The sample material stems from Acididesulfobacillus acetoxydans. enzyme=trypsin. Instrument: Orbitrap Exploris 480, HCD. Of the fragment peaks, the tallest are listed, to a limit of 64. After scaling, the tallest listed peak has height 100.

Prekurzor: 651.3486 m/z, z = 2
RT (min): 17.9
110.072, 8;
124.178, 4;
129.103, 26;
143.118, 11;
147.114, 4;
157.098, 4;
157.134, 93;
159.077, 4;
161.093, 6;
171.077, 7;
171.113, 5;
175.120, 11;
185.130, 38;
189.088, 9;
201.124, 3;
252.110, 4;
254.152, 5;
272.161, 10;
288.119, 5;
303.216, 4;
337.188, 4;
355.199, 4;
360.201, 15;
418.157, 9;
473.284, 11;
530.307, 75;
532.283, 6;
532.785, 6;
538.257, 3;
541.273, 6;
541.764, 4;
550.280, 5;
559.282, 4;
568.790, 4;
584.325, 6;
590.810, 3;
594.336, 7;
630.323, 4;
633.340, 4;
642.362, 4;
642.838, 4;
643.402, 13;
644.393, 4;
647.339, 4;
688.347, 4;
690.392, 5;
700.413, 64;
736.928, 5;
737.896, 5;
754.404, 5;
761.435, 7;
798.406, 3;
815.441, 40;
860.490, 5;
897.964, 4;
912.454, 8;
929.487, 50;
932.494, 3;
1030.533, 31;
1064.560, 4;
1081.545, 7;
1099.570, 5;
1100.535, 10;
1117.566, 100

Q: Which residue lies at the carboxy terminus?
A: Arginine (R)

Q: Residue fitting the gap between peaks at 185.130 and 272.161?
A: The peaks are 87.031 apart, matching serine (S) with residue mass 87.032.

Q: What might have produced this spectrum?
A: AISTNDGLGLNAR
Reliability: very high, 99%

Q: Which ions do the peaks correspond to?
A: 175.120: y1+, 360.201: y3+, 473.284: y4+, 530.307: y5+, 700.413: y7+, 815.441: y8+, 929.487: y9+, 1030.533: y10+, 1117.566: y11+, 559.282: y11++, 185.130: b2+, 272.161: b3+, 912.454: y9-NH3+, 1100.535: y11-NH3+, 550.280: y11-H2O++, 254.152: b3-H2O+, 355.199: b4-H2O+, 157.134: a2+, 642.838: precursor-NH3++, 143.118: internal-GL-CO, 161.093: internal-ST-CO, 171.077: internal-ST-H2O, 171.113: internal-GL, 189.088: internal-ST, 201.124: internal-IS, 418.157: internal-STND

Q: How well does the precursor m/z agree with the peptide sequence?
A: theoretical_mz=651.3440; error=+7.0 ppm.